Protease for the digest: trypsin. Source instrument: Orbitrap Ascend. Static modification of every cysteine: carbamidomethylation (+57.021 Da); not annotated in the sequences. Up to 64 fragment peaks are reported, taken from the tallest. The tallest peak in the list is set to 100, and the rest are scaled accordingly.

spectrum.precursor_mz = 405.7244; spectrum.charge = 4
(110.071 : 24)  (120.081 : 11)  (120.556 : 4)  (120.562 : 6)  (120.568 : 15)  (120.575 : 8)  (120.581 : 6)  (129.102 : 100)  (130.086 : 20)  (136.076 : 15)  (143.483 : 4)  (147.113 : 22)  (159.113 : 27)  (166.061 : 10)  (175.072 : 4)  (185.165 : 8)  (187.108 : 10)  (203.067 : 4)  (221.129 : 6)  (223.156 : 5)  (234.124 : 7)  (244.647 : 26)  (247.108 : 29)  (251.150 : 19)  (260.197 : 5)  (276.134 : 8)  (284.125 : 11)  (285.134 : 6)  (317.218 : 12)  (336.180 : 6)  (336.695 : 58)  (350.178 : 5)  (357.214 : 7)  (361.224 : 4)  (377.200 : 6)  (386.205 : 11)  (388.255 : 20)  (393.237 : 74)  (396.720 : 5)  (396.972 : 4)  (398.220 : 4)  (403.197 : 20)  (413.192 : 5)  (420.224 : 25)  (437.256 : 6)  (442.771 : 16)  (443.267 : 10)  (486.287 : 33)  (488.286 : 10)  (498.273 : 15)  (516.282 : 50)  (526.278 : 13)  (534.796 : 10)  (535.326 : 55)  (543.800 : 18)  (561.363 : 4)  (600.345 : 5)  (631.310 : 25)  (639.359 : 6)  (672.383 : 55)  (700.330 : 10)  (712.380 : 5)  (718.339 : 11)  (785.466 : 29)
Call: EYKIDSVIHFAGLK
Confidence in the match: very high
PTMs: none; Error: -2.1 ppm; Intensity explained: 74%; Cleavages seen: 12 of 13; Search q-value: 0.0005
Fragment matches: immonium H 110.071, immonium F 120.081, y1-H2O 129.102, y1-NH3 130.086, immonium Y 136.076, y1 147.113, y3^2 159.113, internal DS-CO 175.072, internal SV 187.108, internal DS 203.067, internal IH-CO 223.156, internal IH 251.150, y2 260.197, internal FAG 276.134, internal HF 285.134, y3 317.218, y6^2 336.695, internal KID 357.214, y4 388.255, y7^2 393.237, internal IHF 398.220, b3-H2O 403.197, internal HFAG 413.192, y8^2 442.771, y12^3 443.267, y9^2 486.287, b4-H2O 516.282, y10-H2O^2 534.796, y5 535.326, y10^2 543.800, y11^2 600.345, b5-H2O 631.310, y6 672.383, b6-H2O 718.339, y7 785.466